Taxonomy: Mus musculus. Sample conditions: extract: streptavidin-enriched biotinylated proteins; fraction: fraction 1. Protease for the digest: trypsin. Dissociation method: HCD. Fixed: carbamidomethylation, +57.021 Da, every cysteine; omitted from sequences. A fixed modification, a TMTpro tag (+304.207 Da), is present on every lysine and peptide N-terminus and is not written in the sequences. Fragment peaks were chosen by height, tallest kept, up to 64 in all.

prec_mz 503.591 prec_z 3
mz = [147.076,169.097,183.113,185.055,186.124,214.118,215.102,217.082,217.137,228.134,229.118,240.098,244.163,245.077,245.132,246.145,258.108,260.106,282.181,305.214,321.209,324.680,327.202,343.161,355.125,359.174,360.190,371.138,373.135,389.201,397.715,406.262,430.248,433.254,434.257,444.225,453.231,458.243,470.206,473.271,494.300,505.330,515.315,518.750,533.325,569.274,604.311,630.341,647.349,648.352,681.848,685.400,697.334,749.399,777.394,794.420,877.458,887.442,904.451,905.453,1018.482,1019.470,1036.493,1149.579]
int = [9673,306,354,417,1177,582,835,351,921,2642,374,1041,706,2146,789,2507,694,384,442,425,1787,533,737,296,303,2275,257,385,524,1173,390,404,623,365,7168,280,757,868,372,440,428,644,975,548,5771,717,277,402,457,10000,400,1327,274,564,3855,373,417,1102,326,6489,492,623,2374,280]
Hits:
- EVDEQMLNVQ, 99%
Mods: only the fixed ones; Chemical formula: C57[13C]7H106N14[15N]2O23S; Backbone bonds with an ion: 9 of 9; Measured neutral mass: 1507.751 Da; Specificity: one end was not made by the enzyme; Order not fixed by the main ion series: none
Marked peaks: 147.076 y1+ | 246.145 y2+ | 360.190 y3+ | 473.271 y4+ | 604.311 y5+ | 359.174 y9+++ | 434.257 b1+ | 533.325 b2+ | 648.352 b3+ | 777.394 b4+ | 905.453 b5+ | 1036.493 b6+ | 1149.579 b7+ | 228.134 y2-H2O+ | 229.118 y2-NH3+ | 343.161 y3-NH3+ | 515.315 b2-H2O+ | 630.341 b3-H2O+ | 887.442 b5-H2O+ | 1018.482 b6-H2O+ | 1019.470 b6-NH3+ | 406.262 a1+ | 505.330 a2+ | 749.399 a4+ | 877.458 a5+ | 186.124 int(NV-CO) | 214.118 int(NV) | 215.102 int(VD) | 217.082 int(DE-CO) | 217.137 int(ML-CO) | 240.098 int(EQ-H2O) | 245.077 int(DE) | 245.132 int(ML) | 258.108 int(EQ) | 260.106 int(QM) | 327.202 int(LNV) | 355.125 int(DEQ-H2O) | 373.135 int(DEQ) | 458.243 int(MLNV) | 305.214 whole tag